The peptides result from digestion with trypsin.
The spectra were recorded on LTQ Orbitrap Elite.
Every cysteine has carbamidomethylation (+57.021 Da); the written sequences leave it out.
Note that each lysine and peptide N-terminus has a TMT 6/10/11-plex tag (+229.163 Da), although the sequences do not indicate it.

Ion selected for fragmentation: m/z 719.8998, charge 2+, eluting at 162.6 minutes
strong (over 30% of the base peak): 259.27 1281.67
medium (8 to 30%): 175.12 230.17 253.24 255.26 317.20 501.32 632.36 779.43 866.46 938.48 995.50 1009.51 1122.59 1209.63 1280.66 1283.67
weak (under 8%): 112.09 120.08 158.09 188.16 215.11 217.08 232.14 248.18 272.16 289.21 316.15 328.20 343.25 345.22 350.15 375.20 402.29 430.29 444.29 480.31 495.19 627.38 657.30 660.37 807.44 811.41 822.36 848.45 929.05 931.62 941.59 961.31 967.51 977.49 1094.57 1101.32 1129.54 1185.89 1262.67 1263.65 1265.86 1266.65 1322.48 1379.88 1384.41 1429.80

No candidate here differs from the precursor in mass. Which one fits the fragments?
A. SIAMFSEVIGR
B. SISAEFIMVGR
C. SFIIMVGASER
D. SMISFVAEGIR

A. Matched b and y ions by option: 17 for A, 6 for B, 3 for C and 5 for D.

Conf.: 0.99
Fragment ions: 175.12: y1, 232.14: y2, 345.22: y3, 444.29: y4, 660.37: y6, 807.44: y7, 938.48: y8, 1009.51: y9, 1122.59: y10, 317.20: b1, 430.29: b2, 501.32: b3, 632.36: b4, 779.43: b5, 866.46: b6, 995.50: b7, 1094.57: b8, 158.09: y1-NH3, 215.11: y2-NH3, 328.20: y3-NH3, 848.45: b6-H2O, 977.49: b7-H2O, 289.21: a1, 402.29: a2, 967.51: a7, 217.08: int(SE), 316.15: int(SEV), 350.15: int(AMF), 495.19: int(MFSE), 112.09: Imm-R-NH3, 120.08: Imm-F, 230.17: cleaved tag